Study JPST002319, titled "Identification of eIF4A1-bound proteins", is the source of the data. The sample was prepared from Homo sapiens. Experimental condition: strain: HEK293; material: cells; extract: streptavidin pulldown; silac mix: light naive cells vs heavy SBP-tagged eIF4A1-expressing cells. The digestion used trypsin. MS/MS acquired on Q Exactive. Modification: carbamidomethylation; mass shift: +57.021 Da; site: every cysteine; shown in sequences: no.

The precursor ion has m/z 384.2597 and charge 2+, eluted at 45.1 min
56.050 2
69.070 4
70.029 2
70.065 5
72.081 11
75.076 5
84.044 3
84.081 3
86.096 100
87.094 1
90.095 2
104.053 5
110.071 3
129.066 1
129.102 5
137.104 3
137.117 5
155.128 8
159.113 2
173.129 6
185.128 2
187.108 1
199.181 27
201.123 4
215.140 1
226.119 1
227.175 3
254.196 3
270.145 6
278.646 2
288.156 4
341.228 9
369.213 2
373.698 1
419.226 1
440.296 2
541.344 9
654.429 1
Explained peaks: {"155.128": "y1", "254.196": "y2", "341.228": "y3", "440.296": "y4", "541.344": "y5", "654.429": "y6", "227.175": "b2", "137.117": "y1-H2O", "199.181": "a2", "159.113": "internal-VS-CO", "173.129": "internal-TV-CO", "187.108": "internal-VS", "201.123": "internal-TV", "215.140": "internal-IT", "270.145": "internal-TVS-H2O", "288.156": "internal-TVS", "72.081": "imm V", "86.096": "imm L/I"}
Candidate peptides:
1. IITVSVK[Label:13C(6)15N(2)] - 99%
From protein: Eukaryotic translation initiation factor 4 gamma 3 (EIF4G3, O43432)
Taxon: Homo sapiens
Precursor neutral mass: 766.505 Da